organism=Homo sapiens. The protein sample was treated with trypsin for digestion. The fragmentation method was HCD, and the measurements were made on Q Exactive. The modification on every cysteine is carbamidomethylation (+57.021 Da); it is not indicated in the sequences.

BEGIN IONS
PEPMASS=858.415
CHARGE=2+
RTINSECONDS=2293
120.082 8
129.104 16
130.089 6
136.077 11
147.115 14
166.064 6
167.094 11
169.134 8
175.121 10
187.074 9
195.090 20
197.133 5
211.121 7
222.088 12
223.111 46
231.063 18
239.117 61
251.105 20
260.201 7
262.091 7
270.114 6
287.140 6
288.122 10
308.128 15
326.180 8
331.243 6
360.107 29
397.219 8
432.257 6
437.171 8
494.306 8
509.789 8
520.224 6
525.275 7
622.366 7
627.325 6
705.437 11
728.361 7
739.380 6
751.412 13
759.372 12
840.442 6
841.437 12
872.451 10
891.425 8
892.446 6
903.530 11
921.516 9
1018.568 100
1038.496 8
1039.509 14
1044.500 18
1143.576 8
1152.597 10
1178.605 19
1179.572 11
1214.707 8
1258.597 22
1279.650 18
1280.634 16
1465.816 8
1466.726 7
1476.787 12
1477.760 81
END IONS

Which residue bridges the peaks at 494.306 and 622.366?
It works out to 128.060, which fits glutamine (Q) (residue mass 128.059).

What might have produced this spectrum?
- SYGETCPGLEQYAIK (very strong)

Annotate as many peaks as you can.
147.115	y1
260.201	y2
331.243	y3
494.306	y4
622.366	y5
751.412	y6
921.516	y8
1018.568	y9
509.789	y9(2+)
1178.605	y10
1279.650	y11
251.105	b2
308.128	b3
437.171	b4
129.104	y1-18
130.089	y1-17
223.111	a2
270.114	internal GET-18
288.122	internal GET
525.275	internal PGLEQ
136.077	Imm-Y

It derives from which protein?
T-complex protein 1 subunit theta (CCT8, P50990), residues 425 to 439.